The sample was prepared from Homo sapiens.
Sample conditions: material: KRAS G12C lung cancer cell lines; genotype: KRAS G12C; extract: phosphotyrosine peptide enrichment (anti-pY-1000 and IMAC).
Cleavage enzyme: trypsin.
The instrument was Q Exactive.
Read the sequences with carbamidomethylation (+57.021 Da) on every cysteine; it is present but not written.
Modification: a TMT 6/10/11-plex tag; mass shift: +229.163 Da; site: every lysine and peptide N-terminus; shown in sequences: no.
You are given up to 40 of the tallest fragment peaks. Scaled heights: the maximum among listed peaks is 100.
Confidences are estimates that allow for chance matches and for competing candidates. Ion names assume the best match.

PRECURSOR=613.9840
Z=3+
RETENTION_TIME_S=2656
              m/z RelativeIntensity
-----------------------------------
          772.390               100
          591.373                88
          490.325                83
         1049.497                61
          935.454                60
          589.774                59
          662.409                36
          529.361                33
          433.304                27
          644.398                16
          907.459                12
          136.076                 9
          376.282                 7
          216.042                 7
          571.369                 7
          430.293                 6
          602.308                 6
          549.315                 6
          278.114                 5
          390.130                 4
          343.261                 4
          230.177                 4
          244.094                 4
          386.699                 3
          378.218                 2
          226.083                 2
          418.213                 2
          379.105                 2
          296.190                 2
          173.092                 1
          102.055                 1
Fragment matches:
376.28,y1
433.30,y2
490.33,y3
591.37,y4
296.19,y4++
662.41,y5
343.26,b1
430.29,b2
529.36,b3
772.39,b4
935.45,b5
1049.50,b6
644.40,y5-H2O
907.46,a5
173.09,int. AT
226.08,int. NE-H2O
244.09,int. NE
102.06,immonium E
136.08,immonium Y
216.04,immonium Y(ph)
What it could be:
* ISVY(+79.97)YNEATGGK (99%)
Elemental formula: C74[13C]8H129N16[15N]2O27P
Theoretical neutral mass: 1838.9221 Da
Error: +4.4 ppm
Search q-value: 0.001
From protein: Tubulin beta chain (TUBB, P07437)
Protein positions: 47-58
Organism: Homo sapiens
Neutral mass: 1838.930 Da